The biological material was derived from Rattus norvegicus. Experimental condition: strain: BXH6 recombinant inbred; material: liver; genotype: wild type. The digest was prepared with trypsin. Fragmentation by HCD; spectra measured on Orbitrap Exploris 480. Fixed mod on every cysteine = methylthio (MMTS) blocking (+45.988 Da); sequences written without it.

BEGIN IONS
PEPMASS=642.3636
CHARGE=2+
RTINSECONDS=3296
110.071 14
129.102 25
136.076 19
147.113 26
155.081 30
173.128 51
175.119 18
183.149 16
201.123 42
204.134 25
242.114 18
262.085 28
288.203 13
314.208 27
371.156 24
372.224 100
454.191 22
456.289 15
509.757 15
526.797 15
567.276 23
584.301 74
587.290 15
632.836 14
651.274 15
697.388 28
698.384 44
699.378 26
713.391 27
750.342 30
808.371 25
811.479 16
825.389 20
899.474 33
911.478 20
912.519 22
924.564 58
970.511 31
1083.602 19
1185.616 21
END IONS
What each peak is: 147.11: y1, 713.39: y6, 899.47: y7, 970.51: y8, 1083.60: y9, 201.12: b2, 314.21: b3, 129.10: y1-H2O, 173.13: a2, 110.07: imm H
Top candidate: SILAWTVTHQK
Estimated confidence: confident
Modifications: none; Theoretical neutral mass: 1282.7034 Da; Share of listed intensity explained: 27%; Bond coverage: 5 of 10; Species: Rattus norvegicus; Observed mass: 1282.713 Da; Residues whose order the peaks leave open: S1-I2, T6-Q10